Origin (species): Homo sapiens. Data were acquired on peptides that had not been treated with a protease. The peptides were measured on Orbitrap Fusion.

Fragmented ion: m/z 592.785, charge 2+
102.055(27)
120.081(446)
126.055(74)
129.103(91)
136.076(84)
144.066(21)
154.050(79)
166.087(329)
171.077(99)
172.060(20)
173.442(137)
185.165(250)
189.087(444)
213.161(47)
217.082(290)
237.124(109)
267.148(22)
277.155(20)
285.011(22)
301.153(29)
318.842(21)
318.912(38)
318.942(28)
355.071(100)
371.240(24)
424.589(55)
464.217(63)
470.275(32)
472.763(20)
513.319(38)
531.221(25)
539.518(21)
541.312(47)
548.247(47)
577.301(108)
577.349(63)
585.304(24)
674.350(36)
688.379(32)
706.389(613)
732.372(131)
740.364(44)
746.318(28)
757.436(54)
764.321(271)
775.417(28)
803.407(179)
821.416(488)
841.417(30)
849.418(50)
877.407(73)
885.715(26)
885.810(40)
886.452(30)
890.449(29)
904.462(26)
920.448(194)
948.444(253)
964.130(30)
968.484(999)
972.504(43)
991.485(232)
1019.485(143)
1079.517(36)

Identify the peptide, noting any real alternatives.
#1 SEFDERIAAF	0.99

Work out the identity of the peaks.
166.087 = y1 | 237.124 = y2 | 577.349 = y5 | 706.389 = y6 | 821.416 = y7 | 968.484 = y8 | 217.082 = b2 | 764.321 = b6 | 877.407 = b7 | 948.444 = b8 | 1019.485 = b9 | 688.379 = y6-H2O | 803.407 = y7-H2O | 1079.517 = y9-H2O | 746.318 = b6-H2O | 189.087 = a2 | 920.448 = a8 | 991.485 = a9 | 470.275 = int(ERIA) | 548.247 = int(FDER) | 102.055 = imm E | 120.081 = imm F

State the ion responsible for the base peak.
At m/z 968.484: y8, corresponding to the last 8 residues (FDERIAAF), charge 1+.

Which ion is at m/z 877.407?
m/z 877.407 is due to b7, that is, the first 7 residues (SEFDERI), charge 1+.

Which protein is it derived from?
Protein HEG homolog 1 (HEG1, Q9ULI3), residues 215 to 224.

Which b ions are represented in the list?
b2, b6, b7, b8 and b9.